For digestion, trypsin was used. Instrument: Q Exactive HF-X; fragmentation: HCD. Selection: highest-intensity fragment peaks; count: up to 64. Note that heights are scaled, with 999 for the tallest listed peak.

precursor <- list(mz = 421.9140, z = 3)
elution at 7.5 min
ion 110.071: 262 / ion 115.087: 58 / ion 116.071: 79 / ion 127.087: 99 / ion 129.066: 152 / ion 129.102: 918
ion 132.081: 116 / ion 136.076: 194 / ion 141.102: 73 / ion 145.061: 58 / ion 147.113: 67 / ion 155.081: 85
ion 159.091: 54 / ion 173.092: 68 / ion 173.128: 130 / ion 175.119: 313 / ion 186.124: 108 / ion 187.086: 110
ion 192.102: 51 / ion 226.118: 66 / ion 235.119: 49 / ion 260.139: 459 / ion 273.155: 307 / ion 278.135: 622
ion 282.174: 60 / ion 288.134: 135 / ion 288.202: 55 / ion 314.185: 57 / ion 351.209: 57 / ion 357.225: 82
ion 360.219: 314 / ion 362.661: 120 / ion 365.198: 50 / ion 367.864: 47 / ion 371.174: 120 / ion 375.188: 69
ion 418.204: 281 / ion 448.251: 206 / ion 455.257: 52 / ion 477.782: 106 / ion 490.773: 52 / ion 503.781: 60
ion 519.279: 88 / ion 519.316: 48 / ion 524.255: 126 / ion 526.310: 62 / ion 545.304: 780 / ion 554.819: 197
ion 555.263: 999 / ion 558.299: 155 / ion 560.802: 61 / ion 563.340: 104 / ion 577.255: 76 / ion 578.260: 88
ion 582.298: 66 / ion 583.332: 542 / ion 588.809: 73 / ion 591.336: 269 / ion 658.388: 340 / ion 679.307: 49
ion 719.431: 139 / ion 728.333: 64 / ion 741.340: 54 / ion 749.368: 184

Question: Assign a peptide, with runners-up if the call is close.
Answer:
1. TVRPHKPSVSR (secure)

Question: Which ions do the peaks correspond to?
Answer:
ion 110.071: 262 imm(H) / ion 115.087: 58 unknown / ion 116.071: 79 unknown / ion 127.087: 99 unknown / ion 129.066: 152 unknown / ion 129.102: 918 unknown
ion 132.081: 116 unknown / ion 136.076: 194 unknown / ion 141.102: 73 unknown / ion 145.061: 58 unknown / ion 147.113: 67 unknown / ion 155.081: 85 unknown
ion 159.091: 54 unknown / ion 173.092: 68 unknown / ion 173.128: 130 a2 / ion 175.119: 313 y1 / ion 186.124: 108 unknown / ion 187.086: 110 unknown
ion 192.102: 51 unknown / ion 226.118: 66 unknown / ion 235.119: 49 unknown / ion 260.139: 459 unknown / ion 273.155: 307 y5^2+ / ion 278.135: 622 unknown
ion 282.174: 60 unknown / ion 288.134: 135 unknown / ion 288.202: 55 unknown / ion 314.185: 57 unknown / ion 351.209: 57 unknown / ion 357.225: 82 b3
ion 360.219: 314 b6^2+ / ion 362.661: 120 unknown / ion 365.198: 50 unknown / ion 367.864: 47 unknown / ion 371.174: 120 unknown / ion 375.188: 69 unknown
ion 418.204: 281 unknown / ion 448.251: 206 y4 / ion 455.257: 52 unknown / ion 477.782: 106 unknown / ion 490.773: 52 unknown / ion 503.781: 60 unknown
ion 519.279: 88 unknown / ion 519.316: 48 int(RPHK) / ion 524.255: 126 unknown / ion 526.310: 62 unknown / ion 545.304: 780 y5 / ion 554.819: 197 unknown
ion 555.263: 999 unknown / ion 558.299: 155 unknown / ion 560.802: 61 unknown / ion 563.340: 104 a5 / ion 577.255: 76 unknown / ion 578.260: 88 unknown
ion 582.298: 66 unknown / ion 583.332: 542 unknown / ion 588.809: 73 unknown / ion 591.336: 269 b5 / ion 658.388: 340 unknown / ion 679.307: 49 unknown
ion 719.431: 139 b6 / ion 728.333: 64 unknown / ion 741.340: 54 unknown / ion 749.368: 184 unknown

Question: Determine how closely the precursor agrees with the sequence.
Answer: By calculation the m/z is 421.9142, which means an error of -0.5 ppm.

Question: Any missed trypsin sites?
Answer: None.

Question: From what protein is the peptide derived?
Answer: Uncharacterized protein (A0A0F7SIQ2), residues 19 to 29.